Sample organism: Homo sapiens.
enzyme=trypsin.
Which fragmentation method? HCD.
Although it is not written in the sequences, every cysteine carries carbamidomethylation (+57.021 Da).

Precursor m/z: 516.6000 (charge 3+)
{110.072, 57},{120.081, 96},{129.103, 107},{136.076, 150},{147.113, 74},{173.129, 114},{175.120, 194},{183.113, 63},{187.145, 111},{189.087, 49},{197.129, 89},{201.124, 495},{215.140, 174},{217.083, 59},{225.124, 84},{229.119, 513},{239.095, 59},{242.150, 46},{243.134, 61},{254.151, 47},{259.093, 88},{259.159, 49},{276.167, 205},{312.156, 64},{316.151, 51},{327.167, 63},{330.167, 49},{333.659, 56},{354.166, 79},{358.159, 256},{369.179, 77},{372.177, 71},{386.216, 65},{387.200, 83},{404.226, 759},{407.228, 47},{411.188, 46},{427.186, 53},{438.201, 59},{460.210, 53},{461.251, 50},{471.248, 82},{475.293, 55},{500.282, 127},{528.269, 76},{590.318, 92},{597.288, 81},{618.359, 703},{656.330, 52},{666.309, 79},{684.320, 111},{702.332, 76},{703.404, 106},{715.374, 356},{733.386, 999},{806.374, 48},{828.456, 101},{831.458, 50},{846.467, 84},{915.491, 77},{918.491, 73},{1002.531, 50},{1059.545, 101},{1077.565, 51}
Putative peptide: VEQ[Deamidated]LGSSLDTLQTR
Conf.: good
Runners-up: none
Explained intensity: 77%
Protein: Cyclic nucleotide-gated channel alpha-3 (CNGA3, Q16281)
Species: Homo sapiens
What each peak is: y6+ at 733.39 | y3+ at 404.23 | y5+ at 618.36 | b2+ at 229.12 | a2+ at 201.12 | y6-H2O+ at 715.37 | b3+ at 358.16 | y2+ at 276.17 | y1+ at 175.12 | internal TL at 215.14 | y4-NH3+ at 500.28 | b7-H2O+ at 684.32 | internal TL-CO at 187.15 | y10-H2O+ at 1059.55 | y7-H2O+ at 828.46 | internal TL-H2O at 197.13 | internal EQ[Deamidated] at 259.09 | y7+ at 846.47 | y3-NH3+ at 387.20 | b4+ at 471.25 | b6-H2O+ at 597.29 | internal EQ[Deamidated]L-H2O at 354.17 | y8-H2O+ at 915.49 | b7+ at 702.33 | b5+ at 528.27 | internal EQ[Deamidated]L at 372.18 | y3-H2O+ at 386.22 | internal Q[Deamidated]L at 243.13 | internal DT at 217.08 | internal SLD at 316.15 | y10+ at 1077.57 | y9-H2O+ at 1002.53 | internal DT-CO at 189.09 | y4++ at 259.16 | a3+ at 330.17 | internal LQ at 242.15